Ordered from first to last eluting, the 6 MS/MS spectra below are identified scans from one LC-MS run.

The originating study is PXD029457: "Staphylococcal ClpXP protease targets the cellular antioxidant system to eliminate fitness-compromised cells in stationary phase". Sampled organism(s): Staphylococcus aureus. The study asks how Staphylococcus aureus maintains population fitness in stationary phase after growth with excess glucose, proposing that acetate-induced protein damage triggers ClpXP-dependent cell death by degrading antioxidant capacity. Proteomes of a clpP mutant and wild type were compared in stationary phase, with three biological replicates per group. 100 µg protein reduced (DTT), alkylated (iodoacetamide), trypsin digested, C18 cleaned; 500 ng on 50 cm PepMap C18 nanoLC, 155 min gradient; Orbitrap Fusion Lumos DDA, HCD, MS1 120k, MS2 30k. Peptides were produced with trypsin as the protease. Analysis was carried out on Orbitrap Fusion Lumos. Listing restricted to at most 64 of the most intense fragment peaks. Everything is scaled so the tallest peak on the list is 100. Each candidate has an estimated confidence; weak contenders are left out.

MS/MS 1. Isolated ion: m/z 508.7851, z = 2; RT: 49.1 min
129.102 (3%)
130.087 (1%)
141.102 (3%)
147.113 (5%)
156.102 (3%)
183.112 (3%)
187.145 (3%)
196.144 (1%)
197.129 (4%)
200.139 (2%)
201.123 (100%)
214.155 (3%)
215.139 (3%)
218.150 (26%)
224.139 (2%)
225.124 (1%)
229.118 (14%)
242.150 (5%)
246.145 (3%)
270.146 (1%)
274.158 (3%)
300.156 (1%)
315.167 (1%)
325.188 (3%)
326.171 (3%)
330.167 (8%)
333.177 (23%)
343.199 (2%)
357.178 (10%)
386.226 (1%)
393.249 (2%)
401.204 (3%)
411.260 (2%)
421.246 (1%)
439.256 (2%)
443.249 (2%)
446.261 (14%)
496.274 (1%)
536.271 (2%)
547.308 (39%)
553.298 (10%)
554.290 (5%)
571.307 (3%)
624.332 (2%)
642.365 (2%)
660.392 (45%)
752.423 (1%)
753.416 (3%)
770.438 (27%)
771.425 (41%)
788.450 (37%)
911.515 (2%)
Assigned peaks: 147.11 [y(1)], 218.15 [y(2)], 333.18 [y(3)], 446.26 [y(4)], 547.31 [y(5)], 274.16 [y(5)^2+], 660.39 [y(6)], 788.45 [y(7)], 229.12 [b(2)], 357.18 [b(3)], 571.31 [b(5)], 129.10 [y(1)-H2O], 130.09 [y(1)-NH3], 200.14 [y(2)-H2O], 315.17 [y(3)-H2O], 770.44 [y(7)-H2O], 771.43 [y(7)-NH3], 553.30 [b(5)-H2O], 201.12 [a(2)], 187.15 [int LT-CO], 197.13 [int LT-H2O], 214.16 [int IQ-CO], 215.14 [int LT], 242.15 [int IQ], 300.16 [int IDA], 325.19 [int QLT-H2O], 330.17 [int TID], 343.20 [int QLT], 401.20 [int TIDA], 443.25 [int LTID]
Assignment: DIQLTIDAK
Conf.: secure, 99%
Mods: none; Precursor error: +0.7 ppm

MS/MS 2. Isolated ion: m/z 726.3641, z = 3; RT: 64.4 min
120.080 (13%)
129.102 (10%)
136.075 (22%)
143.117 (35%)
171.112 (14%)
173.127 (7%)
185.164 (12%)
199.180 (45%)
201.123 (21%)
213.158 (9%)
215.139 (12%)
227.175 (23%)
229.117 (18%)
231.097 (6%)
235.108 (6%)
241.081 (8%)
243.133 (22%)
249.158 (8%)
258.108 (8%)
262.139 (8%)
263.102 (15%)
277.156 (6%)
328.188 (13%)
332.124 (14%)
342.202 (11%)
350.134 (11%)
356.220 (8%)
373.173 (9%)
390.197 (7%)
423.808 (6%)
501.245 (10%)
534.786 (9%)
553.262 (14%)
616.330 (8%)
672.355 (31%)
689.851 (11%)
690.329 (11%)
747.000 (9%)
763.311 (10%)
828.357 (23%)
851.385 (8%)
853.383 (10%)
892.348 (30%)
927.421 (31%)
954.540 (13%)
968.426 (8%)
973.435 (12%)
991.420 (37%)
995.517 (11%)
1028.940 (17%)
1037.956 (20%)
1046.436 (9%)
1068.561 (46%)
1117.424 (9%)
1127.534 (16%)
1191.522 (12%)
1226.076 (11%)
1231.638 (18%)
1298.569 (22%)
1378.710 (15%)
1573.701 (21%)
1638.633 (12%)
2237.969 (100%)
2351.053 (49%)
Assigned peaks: 672.36 [y(6)], 954.54 [y(9)], 1068.56 [y(11)], 534.79 [y(11)^2+], 1231.64 [y(12)], 616.33 [y(12)^2+], 1378.71 [y(13)], 689.85 [y(13)^2+], 171.11 [b(2)], 129.10 [y(1)-H2O], 143.12 [a(2)], 258.11 [int EGA], 553.26 [int ELFY], 120.08 [immonium F], 136.08 [immonium Y]
Assignment: GIEEGAELFYGGPGKPEGLEK
Conf.: probable, 90%
Mods: none; Precursor error: +0.8 ppm
Likely interfering peptide: FDSLVEM[Oxidation]DYYR/2 at m/z 727.32, with 263.10 [b(2)], 350.13 [b(3)], 501.25 [y(3)], 763.31 [y(5)], 892.35 [y(6)], 991.42 [y(7)]

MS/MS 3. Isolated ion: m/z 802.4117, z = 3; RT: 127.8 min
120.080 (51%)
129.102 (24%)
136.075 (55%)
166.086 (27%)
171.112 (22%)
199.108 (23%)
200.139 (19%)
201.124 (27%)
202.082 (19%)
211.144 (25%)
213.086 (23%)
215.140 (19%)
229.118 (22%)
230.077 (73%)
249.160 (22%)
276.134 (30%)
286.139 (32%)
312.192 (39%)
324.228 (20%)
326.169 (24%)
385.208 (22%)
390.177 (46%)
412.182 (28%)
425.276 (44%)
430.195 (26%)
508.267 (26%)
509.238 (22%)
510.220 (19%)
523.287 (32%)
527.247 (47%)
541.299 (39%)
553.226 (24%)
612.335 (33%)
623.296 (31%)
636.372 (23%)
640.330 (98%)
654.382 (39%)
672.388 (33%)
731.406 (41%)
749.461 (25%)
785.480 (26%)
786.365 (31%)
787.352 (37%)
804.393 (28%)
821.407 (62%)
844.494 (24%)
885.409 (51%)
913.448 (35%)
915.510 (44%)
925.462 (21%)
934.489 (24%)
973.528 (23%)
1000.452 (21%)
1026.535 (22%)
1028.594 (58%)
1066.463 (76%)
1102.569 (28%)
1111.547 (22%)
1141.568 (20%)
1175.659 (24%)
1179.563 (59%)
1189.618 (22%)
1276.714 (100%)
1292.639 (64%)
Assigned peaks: 731.41 [y(6)], 844.49 [y(7)], 973.53 [y(8)], 1102.57 [y(9)], 913.45 [b(8)], 1026.54 [b(9)], 120.08 [immonium F], 136.08 [immonium Y]
Assignment: HFMVDILGLNYEELLENSIR
Conf.: probable, 90%
Mods: none; Precursor error: +1.5 ppm

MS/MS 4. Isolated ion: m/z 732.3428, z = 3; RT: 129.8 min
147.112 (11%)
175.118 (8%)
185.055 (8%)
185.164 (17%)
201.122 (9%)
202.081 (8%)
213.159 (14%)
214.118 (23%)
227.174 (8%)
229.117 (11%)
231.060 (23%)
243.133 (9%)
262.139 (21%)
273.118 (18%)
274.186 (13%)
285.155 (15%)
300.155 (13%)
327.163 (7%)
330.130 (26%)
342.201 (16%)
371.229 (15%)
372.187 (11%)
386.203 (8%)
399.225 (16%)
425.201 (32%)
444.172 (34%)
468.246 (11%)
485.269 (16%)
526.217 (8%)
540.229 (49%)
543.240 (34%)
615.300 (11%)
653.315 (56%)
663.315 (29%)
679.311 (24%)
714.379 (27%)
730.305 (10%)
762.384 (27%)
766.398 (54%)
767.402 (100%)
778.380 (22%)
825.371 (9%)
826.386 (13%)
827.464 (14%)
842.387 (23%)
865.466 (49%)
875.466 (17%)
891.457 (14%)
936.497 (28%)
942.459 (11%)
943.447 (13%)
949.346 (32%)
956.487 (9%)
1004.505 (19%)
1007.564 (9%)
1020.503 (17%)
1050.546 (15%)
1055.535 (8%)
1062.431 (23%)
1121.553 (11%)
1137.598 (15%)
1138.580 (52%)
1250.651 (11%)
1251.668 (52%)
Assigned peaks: 175.12 [y(1)], 274.19 [y(2)], 679.31 [y(5)], 778.38 [y(6)], 891.46 [y(7)], 1020.50 [y(8)], 949.35 [b(8)], 1062.43 [b(9)], 386.20 [y(3)-NH3], 714.38 [y(6)-CH4SO], 827.46 [y(7)-CH4SO]
Assignment: VDM[Oxidation]VDDEELLELVEM[Oxidation]EVR
Conf.: probable, 90%
Mods: oxidation on M3 and oxidation on M15; Precursor error: +2.0 ppm
Likely interfering peptide: DDVNVADLVISNAVIIDYDK/3 at m/z 731.04, with 147.11 [y(1)], 231.06 [b(2)], 262.14 [y(2)], 330.13 [b(3)], 425.20 [y(3)], 444.17 [b(4)], 540.23 [y(4)], 543.24 [b(5)], 653.32 [y(5)], 766.40 [y(6)], 842.39 [b(8)], 865.47 [y(7)], 1050.55 [y(9)]

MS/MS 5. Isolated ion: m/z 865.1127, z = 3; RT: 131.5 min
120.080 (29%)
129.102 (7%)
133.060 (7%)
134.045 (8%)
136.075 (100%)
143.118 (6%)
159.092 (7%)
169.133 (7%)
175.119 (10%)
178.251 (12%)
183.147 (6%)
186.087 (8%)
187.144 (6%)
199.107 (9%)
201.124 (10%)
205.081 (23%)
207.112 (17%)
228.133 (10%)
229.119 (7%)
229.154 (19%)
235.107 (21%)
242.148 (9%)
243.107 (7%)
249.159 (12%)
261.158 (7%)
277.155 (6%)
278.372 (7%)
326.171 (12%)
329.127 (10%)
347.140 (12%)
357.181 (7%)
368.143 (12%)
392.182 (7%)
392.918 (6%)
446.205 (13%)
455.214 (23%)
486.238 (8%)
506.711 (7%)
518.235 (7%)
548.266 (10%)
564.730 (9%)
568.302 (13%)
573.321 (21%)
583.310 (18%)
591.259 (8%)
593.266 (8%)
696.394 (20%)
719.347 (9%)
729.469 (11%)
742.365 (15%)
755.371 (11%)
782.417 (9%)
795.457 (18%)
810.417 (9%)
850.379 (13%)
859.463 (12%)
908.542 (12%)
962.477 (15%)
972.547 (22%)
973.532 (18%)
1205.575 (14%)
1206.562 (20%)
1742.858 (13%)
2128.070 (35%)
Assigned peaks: 134.05 [y(1)], 205.08 [y(2)], 368.14 [y(3)], 347.14 [b(3)], 446.21 [b(4)], 593.27 [b(5)], 850.38 [b(7)], 1205.58 [b(10)], 329.13 [b(3)-H2O], 326.17 [int PLD], 455.21 [int PLDE], 120.08 [immonium F], 136.08 [immonium Y]
Assignment: MSQVFQEINQIIVKPLDEIYAD
Conf.: probable, 90%
Mods: none; Precursor error: +0.7 ppm

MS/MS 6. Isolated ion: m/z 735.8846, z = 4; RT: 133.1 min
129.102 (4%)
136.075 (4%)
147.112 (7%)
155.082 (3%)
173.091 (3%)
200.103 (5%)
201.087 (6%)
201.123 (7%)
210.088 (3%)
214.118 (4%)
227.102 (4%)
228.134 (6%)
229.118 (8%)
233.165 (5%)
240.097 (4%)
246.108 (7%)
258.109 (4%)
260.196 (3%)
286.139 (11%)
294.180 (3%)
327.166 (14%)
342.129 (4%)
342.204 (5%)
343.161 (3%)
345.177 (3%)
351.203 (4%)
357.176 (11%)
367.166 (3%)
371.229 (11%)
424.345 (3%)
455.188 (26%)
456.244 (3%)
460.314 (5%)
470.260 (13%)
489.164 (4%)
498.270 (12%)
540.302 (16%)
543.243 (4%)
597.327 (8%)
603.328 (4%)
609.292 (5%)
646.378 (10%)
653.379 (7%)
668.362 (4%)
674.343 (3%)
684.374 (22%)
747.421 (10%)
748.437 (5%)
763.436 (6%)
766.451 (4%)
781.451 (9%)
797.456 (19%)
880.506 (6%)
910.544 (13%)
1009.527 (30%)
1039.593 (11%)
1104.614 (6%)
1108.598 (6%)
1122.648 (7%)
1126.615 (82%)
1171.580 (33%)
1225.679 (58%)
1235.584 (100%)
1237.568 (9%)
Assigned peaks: 147.11 [y(1)], 260.20 [y(2)], 460.31 [y(4)], 646.38 [y(6)], 747.42 [y(7)], 1235.58 [y(11)], 286.14 [b(3)], 470.26 [b(5)], 668.36 [b(7)], 781.45 [b(8)], 1122.65 [b(11)], 129.10 [y(1)-H2O], 1171.58 [y(11)-CH4SO], 609.29 [y(11)-H2O^2+], 763.44 [b(8)-H2O], 1104.61 [b(11)-H2O], 342.13 [int PED], 342.20 [int LLD], 343.16 [int NVE], 357.18 [int VEQ], 456.24 [int DLLN], 489.16 [int PEDM[Oxidation]], 540.30 [int PTLLD]
Assignment: LGDLAPTLLDLLNVEQPEDM[Oxidation]TGESLIK
Conf.: probable, 90%
Mods: oxidation on M20; Precursor error: +1.5 ppm